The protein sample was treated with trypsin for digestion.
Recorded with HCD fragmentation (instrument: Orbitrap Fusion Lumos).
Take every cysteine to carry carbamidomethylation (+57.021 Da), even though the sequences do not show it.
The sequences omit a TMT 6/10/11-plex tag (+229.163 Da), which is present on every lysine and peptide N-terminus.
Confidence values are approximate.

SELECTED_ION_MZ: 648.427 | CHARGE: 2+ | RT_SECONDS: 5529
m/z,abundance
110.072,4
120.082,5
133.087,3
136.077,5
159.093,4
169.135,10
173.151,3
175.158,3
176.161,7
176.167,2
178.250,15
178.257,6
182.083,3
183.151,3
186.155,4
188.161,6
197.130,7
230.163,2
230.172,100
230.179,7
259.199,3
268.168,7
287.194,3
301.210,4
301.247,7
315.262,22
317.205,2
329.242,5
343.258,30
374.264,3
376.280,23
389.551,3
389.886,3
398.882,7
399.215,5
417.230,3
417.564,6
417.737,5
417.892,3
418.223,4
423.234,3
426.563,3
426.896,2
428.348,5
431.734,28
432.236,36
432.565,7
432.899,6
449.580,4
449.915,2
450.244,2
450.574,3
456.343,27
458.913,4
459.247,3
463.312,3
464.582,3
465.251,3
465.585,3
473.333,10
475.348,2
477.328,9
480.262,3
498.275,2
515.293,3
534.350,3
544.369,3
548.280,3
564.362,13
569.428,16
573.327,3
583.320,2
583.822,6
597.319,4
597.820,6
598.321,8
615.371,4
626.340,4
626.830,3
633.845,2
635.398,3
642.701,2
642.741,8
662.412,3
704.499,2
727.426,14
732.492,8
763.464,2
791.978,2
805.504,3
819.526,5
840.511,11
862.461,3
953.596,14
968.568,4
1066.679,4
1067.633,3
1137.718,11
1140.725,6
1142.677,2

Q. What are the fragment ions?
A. [(376.280, "y1"), (477.328, "y2"), (564.362, "y3"), (727.426, "y4"), (840.511, "y5"), (953.596, "y6"), (343.258, "b1"), (456.343, "b2"), (569.428, "b3"), (732.492, "b4"), (819.526, "b5"), (315.262, "a1"), (428.348, "a2"), (704.499, "a4"), (136.077, "imm Y"), (230.172, "cleaved tag")]

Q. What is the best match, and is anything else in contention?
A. ILLYSTK, 99%

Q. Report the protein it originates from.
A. Pyridinium-3,5-bisthiocarboxylic acid mononucleotide nickel insertion protein (larC, B8G2K7), residues 392 to 398.

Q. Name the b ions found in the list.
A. b1, b2, b3, b4 and b5.

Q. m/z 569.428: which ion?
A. The signal at m/z 569.428 is annotated b3: the first 3 residues (ILL), charge 1+.